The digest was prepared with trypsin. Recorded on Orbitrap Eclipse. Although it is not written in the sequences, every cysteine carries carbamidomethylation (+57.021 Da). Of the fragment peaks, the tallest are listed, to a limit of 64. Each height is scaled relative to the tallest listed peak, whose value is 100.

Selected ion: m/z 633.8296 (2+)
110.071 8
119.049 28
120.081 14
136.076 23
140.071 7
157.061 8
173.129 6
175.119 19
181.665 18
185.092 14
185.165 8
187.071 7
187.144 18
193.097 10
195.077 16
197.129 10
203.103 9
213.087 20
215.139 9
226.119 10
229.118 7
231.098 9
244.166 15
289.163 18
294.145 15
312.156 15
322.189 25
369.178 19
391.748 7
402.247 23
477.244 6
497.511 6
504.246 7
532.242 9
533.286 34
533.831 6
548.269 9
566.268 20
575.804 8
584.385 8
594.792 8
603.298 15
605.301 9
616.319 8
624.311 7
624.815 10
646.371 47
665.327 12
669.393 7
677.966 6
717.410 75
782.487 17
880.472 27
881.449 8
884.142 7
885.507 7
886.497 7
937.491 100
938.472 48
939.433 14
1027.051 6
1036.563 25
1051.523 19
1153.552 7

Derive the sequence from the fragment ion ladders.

The precursor at m/z 633.8296 with charge 2+ has a neutral mass of 1265.645 Da.

y ladder, starting at 19.018 for water plus a proton, read from the C-terminus:
y1 175.119: +156.101 = R
y(n) 289.163: +114.044 = tentatively N, or G + G
y(n) 402.247: +113.084 = L/I
y(n) 533.286: +131.039 = M
y(n) 646.371: +113.085 = L/I
y(n) 717.410: +71.039 = A
y(n) 880.472: +163.062 = Y
y(n) 937.491: +57.019 = G
y(n) 1036.563: +99.072 = V
Last y -> MH+ (whole peptide): 230.09 = a gap that could be E + T, or M + V

Sequence with mass gaps: [gap 230.09]VGYALML[gap 114.044]R. L = Leu or Ile.

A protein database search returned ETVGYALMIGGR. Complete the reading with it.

- ET: calculated 230.090, observed 230.09
- GG: calculated 114.043, observed 114.044
Total: 1265.644 Da calculated, 1265.645 Da from the precursor.

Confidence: secure
Explained peaks: y1 175.119 | y3 289.163 | y4 402.247 | y5 533.286 | y6 646.371 | y7 717.410 | y8 880.472 | y9 937.491 | y10 1036.563 | b2 231.098 | b2-H2O 213.087 | b3-H2O 312.156 | b4-H2O 369.178 | b5-H2O 532.242 | a2 203.103 | imm Y 136.076